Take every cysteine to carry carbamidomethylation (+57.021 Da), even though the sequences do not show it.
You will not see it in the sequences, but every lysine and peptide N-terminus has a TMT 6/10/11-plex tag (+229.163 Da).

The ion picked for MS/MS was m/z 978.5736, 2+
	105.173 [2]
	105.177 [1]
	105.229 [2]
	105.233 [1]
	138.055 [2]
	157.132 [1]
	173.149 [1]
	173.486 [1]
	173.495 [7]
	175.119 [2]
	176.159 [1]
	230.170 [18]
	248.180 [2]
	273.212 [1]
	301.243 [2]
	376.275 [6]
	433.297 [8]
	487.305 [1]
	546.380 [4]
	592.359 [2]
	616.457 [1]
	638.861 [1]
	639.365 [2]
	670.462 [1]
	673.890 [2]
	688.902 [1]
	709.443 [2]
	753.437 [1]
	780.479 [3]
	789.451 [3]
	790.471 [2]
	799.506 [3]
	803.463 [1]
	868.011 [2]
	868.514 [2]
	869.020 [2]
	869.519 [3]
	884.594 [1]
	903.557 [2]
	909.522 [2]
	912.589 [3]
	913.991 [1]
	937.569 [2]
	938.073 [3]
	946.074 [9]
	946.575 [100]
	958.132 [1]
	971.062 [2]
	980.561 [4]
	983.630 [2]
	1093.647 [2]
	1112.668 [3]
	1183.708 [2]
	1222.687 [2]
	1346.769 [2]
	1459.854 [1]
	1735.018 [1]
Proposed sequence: M(+15.99)KEIAEAYLGK
Est. probability: 0.90
Mods: oxidation on M1; Molecular formula: C80[13C]12H153N16[15N]3O24S; Theoretical neutral mass: 1955.1370 Da; Error: -2.2 ppm; Matched intensity: 69%; Precursor neutral mass: 1955.133 Da; Stretches of unproven order: none
Identified fragments:
230.170: whole tag
376.275: y1
433.297: y2
546.380: y3
670.462: b2-CH4SO
709.443: y4
780.479: y5
790.471: y10 2+
799.506: b3-CH4SO
909.522: y6
912.589: b4-CH4SO
946.575: precursor-CH4SO 2+
980.561: y7
983.630: b5-CH4SO
1093.647: y8
1112.668: b6-CH4SO
1183.708: b7-CH4SO
1222.687: y9
1346.769: b8-CH4SO
1459.854: b9-CH4SO

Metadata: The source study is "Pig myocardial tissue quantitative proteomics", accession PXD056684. Sample origin: Sus scrofa domesticus. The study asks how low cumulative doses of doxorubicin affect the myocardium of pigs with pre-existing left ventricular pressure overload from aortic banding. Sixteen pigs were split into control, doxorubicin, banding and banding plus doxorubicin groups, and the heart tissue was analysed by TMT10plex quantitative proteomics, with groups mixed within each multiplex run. The sample: strain: Large White; material: myocardial tissue. Proteins were digested with trypsin. The fragmentation method was HCD, and the measurements were made on Orbitrap Fusion.